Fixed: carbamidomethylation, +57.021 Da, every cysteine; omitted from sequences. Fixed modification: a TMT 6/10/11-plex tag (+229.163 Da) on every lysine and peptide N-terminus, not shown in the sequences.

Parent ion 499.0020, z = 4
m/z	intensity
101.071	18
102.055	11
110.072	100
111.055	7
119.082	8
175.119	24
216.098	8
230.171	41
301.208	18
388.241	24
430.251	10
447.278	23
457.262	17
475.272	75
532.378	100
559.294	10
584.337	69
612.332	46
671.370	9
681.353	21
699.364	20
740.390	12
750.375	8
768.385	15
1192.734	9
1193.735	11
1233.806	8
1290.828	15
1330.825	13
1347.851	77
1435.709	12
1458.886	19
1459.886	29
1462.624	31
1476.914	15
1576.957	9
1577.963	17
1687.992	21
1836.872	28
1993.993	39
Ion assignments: y1 (175.119), y2 (532.378), b1 (301.208), b2 (430.251), b3 (559.294), imm(E) (102.055), whole tag (230.171)
Shortlist: {"AEEERDEEEDKR": "90%"}
Mods: only the fixed ones
Calculated mass: 1991.9802 Da
Precursor mass error: -0.6 ppm
Backbone bonds with an ion: 5 of 11
Protein match: Band 4.1-like protein 3 (EPB41L3, Q9Y2J2)
Position in protein: 474-485
Measured neutral mass: 1991.979 Da
Order not shown by the fragments: E4-D10

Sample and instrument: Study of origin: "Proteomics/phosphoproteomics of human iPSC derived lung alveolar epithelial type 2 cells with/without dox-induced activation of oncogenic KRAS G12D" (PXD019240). Organism: Homo sapiens. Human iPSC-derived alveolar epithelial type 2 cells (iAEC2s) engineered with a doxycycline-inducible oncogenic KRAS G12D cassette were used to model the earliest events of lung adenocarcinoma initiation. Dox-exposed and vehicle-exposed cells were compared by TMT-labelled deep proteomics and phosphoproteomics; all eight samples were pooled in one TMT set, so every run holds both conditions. Conditions of this sample: strain: iPSC line with NKX2-1 GFP and SFTPC tdTomato reporters; material: iPSC-derived alveolar epithelial type 2 cells; genotype: doxycycline-inducible KRAS G12D in AAVS1; extract: whole proteome; tmt mix: doxycycline vs vehicle. The peptides come from proteins digested with trypsin. Acquisition instrument: Q Exactive HF-X. The software merged each recognised isotope cluster into one peak at charge 1.